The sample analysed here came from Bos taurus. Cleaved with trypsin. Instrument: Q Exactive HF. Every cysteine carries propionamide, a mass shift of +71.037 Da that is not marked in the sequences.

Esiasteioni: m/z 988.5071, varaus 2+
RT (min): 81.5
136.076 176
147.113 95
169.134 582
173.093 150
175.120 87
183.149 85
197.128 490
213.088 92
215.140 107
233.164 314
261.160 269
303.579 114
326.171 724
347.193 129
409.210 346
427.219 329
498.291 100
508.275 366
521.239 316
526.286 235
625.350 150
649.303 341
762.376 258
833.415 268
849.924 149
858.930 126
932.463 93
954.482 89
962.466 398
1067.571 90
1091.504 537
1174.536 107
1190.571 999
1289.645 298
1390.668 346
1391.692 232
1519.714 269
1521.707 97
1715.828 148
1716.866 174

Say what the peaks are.
147.113 (y1) | 347.193 (y3) | 521.239 (y4) | 649.303 (y5) | 762.376 (y6) | 833.415 (y7) | 962.466 (y8) | 1091.504 (y9) | 1190.571 (y10) | 1289.645 (y11) | 1390.668 (y12) | 1519.714 (y13) | 1715.828 (y15) | 261.160 (b2) | 849.924 (y15-NH3 2+) | 233.164 (a2) | 169.134 (PV-CO internal) | 197.128 (PV internal) | 326.171 (PVE internal) | 427.219 (PVET internal) | 526.286 (PVETV internal)

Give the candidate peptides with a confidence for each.
IFPVETVVEEAIQCAEK
Confidence: almost certain, 99%

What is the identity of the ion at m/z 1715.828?
Peak at m/z 1715.828, assigned y15: the last 15 residues (PVETVVEEAIQCAEK), charge 1+.

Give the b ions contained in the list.
b2.

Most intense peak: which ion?
At m/z 1190.571 the ion is y10, which denotes the last 10 residues (VEEAIQCAEK), charge 1+.

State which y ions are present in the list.
y1, y3, y4, y5, y6, y7, y8, y9, y10, y11, y12, y13 and y15.